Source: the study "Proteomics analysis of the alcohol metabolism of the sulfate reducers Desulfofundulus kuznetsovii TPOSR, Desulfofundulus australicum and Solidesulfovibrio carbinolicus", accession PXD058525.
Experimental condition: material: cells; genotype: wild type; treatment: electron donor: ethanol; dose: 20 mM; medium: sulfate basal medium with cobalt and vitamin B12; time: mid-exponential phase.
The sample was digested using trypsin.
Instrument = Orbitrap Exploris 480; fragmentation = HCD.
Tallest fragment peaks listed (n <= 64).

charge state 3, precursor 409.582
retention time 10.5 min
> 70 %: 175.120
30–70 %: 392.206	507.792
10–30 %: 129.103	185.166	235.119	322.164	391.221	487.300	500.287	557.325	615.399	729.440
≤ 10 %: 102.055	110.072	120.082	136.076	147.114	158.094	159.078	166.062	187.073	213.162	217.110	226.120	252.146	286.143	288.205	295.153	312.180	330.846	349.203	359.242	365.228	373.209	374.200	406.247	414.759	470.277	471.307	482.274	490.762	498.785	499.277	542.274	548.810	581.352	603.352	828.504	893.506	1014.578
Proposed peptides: {"IVGEVNKQALR": "very strong"}
Bond coverage: 9 of 10 | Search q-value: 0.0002 | Neutral mass: 1225.724 Da
Marked peaks: immonium E at 102.055, y1-NH3+ at 158.094, internal GE-CO at 159.078, y1+ at 175.120, a2+ at 185.166, internal GE at 187.073, b2+ at 213.162, internal VGE at 286.143, y2+ at 288.205, y3+ at 359.242, y6++ at 365.228, y7-NH3++ at 406.247, y7++ at 414.759, y4-NH3+ at 470.277, y4+ at 487.300, y9-H2O++ at 498.785, y9-NH3++ at 499.277, y9++ at 507.792, y10-NH3++ at 548.810, y10++ at 557.325, y5+ at 615.399, y6+ at 729.440, y7+ at 828.504, y9+ at 1014.578